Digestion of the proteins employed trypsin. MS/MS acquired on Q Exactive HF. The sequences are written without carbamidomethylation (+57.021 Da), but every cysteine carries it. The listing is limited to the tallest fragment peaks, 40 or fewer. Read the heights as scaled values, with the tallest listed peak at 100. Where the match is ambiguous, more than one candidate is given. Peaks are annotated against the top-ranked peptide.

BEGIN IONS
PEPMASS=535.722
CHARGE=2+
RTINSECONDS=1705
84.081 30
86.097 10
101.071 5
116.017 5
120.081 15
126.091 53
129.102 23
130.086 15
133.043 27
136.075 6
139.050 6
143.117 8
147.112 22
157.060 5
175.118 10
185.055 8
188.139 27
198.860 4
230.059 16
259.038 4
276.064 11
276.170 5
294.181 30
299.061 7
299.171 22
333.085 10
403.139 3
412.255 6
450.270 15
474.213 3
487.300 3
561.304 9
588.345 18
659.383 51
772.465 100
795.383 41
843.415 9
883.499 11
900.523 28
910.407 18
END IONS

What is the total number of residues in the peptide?
The peptide is 9 residues long.

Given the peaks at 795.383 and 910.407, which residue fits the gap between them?
The gap is 115.024, which matches aspartate (D), residue mass 115.027.

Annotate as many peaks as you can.
147.112 y1, 294.181 y2, 450.270 y4, 795.383 y7, 910.407 y8, 276.064 b2, 333.085 b3, 129.102 y1-H2O, 130.086 y1-NH3, 276.170 y2-H2O, 561.304 y5-NH3, 133.043 a1, 403.139 internal-GCQG, 84.081 imm(K-NH3), 101.071 imm(Q), 120.081 imm(F)

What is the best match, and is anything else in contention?
CDGCQGVFK (0.99)

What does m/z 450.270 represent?
That's y4 at m/z 450.270, in other words the last 4 residues (GVFK), charge 1+.

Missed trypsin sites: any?
No.

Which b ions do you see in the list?
b2 and b3.